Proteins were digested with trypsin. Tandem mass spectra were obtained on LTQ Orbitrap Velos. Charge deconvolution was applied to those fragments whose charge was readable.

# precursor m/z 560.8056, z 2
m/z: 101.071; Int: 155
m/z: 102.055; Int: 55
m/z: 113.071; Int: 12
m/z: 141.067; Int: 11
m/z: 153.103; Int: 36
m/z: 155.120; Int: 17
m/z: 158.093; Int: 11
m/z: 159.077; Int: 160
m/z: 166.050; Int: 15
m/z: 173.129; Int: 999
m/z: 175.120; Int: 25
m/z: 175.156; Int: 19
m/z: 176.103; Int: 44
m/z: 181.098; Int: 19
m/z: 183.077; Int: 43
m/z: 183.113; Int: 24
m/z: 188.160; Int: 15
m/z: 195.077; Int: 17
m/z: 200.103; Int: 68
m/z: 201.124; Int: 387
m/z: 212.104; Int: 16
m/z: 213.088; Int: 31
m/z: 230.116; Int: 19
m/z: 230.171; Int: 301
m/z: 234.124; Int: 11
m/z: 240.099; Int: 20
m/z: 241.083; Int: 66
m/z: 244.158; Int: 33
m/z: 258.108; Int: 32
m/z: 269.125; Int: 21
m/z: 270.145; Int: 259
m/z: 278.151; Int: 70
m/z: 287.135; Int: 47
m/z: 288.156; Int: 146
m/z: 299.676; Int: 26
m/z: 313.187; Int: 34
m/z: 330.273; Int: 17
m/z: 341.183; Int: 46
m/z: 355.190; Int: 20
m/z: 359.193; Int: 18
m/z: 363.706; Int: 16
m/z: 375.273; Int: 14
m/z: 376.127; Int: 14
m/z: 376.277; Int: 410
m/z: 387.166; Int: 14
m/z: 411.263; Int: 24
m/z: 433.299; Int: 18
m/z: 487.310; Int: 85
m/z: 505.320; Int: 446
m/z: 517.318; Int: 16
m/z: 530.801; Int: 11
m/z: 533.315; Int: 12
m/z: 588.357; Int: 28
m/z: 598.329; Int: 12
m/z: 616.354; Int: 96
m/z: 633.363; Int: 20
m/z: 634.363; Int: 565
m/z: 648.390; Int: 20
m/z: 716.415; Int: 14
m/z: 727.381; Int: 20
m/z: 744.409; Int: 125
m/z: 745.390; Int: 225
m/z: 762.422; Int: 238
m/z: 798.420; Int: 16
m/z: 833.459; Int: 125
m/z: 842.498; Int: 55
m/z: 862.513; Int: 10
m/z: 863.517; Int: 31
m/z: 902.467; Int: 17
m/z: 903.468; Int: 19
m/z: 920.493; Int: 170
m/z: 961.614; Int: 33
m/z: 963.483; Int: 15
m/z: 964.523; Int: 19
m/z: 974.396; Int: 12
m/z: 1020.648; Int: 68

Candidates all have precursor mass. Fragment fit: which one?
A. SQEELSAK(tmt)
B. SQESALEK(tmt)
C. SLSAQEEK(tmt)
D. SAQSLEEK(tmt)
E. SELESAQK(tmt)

C = SLSAQEEK(tmt).

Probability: 99%
Annotated peaks:
  101.071 Imm-Q
  102.055 Imm-E
  141.067 internal-SA-H2O
  159.077 internal-SA
  173.129 a2
  183.113 b2-H2O
  200.103 internal-AQ
  201.124 b2
  230.116 internal-QE-CO
  230.171 cleaved tag
  240.099 internal-QE-H2O
  258.108 internal-QE
  269.125 internal-SAQ-H2O
  270.145 b3-H2O
  287.135 internal-SAQ
  288.156 b3
  341.183 b4-H2O
  359.193 b4
  376.277 y1
  487.310 y2-H2O
  505.320 y2
  616.354 y3-H2O
  634.363 y3
  744.409 y4-H2O
  745.390 y4-NH3
  762.422 y4
  833.459 y5
  903.468 y6-NH3
  920.493 y6